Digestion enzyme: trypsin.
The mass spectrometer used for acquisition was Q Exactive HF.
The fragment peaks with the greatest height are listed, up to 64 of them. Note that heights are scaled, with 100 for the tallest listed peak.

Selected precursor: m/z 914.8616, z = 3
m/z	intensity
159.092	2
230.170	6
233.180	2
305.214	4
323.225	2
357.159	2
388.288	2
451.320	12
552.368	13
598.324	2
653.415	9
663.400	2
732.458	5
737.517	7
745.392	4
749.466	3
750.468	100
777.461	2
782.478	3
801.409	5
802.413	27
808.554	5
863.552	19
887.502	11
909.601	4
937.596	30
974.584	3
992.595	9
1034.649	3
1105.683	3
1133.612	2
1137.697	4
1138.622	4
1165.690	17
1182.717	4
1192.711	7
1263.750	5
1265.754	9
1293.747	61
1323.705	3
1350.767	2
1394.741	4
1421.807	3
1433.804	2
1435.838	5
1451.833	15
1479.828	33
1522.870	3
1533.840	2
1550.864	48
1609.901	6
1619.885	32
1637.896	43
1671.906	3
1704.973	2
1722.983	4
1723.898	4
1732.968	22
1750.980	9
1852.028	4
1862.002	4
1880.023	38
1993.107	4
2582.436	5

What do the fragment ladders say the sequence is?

Precursor record: m/z 914.8616 | charge 3+ | neutral mass 2741.563 Da.

The y-ion series, read from the C-terminus, with a start of 19.018 (water plus a proton):
y1 451.320: +432.302 = K(+304.21)
y2 552.368: +101.048 = T
y3 653.415: +101.047 = T
y4 750.468: +97.053 = P
y5 863.552: +113.084 = L/I
y6 992.595: +129.043 = E
y7 1105.683: +113.088 = L/I
y8 1192.711: +87.028 = S
y9 1263.750: +71.039 = A
Difference between MH+ and the last y ion: 1478.82 = residues left unassigned

b ions: N-terminus first, starting mass one proton (1.007):
b1 737.517: +736.510 = K(+304.21) with the terminal +304.21
b2 808.554: +71.037 = A
b3 937.596: +129.042 = E
b4 1034.649: +97.053 = P
b5 1165.690: +131.041 = M
b6 1293.747: +128.057 = Q
b7 1479.828: +186.081 = W
b8 1550.864: +71.036 = A
b9 1637.896: +87.032 = S
b10 1750.980: +113.084 = L/I
b11 1880.023: +129.043 = E
b12 1993.107: +113.084 = L/I

Record: peptide (tmtpro)-K(tmtpro)AEPMQWASLELPTTK(tmtpro), matched; mass 2741.561 Da, calculated. The mass differences alone cannot distinguish L from I.

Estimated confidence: secure, 99%
Matched peaks: [(451.320, "y1"), (552.368, "y2"), (653.415, "y3"), (750.468, "y4"), (863.552, "y5"), (992.595, "y6"), (1105.683, "y7"), (1192.711, "y8"), (1263.750, "y9"), (737.517, "b1"), (808.554, "b2"), (937.596, "b3"), (1034.649, "b4"), (1165.690, "b5"), (1293.747, "b6"), (1479.828, "b7"), (1550.864, "b8"), (1637.896, "b9"), (1750.980, "b10"), (1880.023, "b11"), (1993.107, "b12"), (732.458, "y4-H2O"), (974.584, "y6-H2O"), (1533.840, "b8-NH3"), (1619.885, "b9-H2O"), (1732.968, "b10-H2O"), (1862.002, "b11-H2O"), (909.601, "a3"), (1137.697, "a5"), (1265.754, "a6"), (1451.833, "a7"), (1522.870, "a8"), (1609.901, "a9"), (1722.983, "a10"), (1852.028, "a11"), (357.159, "internal PMQ"), (159.092, "immonium W"), (305.214, "whole tag")]